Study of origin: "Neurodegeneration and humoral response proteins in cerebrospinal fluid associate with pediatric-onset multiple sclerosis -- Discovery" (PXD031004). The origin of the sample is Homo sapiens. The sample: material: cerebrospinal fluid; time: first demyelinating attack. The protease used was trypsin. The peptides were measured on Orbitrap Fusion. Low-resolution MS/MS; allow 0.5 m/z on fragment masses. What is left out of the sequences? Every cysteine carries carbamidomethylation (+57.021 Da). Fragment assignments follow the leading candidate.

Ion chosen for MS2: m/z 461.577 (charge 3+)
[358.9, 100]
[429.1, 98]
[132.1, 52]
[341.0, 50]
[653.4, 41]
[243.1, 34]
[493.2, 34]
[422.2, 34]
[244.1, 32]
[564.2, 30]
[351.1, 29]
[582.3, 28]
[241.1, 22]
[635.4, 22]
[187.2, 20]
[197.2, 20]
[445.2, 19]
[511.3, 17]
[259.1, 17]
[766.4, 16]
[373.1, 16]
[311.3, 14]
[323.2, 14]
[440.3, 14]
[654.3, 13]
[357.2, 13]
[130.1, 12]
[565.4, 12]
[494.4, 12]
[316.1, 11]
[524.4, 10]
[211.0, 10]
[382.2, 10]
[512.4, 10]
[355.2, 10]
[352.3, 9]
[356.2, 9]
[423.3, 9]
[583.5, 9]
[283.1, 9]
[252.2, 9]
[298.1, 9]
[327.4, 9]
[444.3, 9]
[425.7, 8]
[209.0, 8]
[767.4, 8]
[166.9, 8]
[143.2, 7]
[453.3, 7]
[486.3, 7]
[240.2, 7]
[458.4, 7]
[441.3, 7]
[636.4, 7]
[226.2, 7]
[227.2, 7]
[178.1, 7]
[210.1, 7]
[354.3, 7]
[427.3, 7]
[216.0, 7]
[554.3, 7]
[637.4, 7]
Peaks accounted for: 132.1 (y1), 227.2 (b2), 298.1 (b3), 440.3 (b5), 511.3 (b6), 582.3 (b7), 653.4 (b8), 327.4 (b8^2+), 766.4 (b9), 486.3 (y5-H2O), 209.0 (b2-H2O), 422.2 (b5-H2O), 493.2 (b6-H2O), 423.3 (b5-H2O 13C), 494.4 (b6-H2O 13C), 583.5 (b7 13C), 654.3 (b8 13C), 767.4 (b9 13C)
Sequences that fit:
1. EPAAAAAALLGGEEI	99%
Modified residues: none | Intensity explained: 29% | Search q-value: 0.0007 | Protein: Dickkopf-related protein 3 (DKK3, Q9UBP4) | Neutral mass: 1381.709 Da | Residues the ladder does not order: E1-P2, L10-E14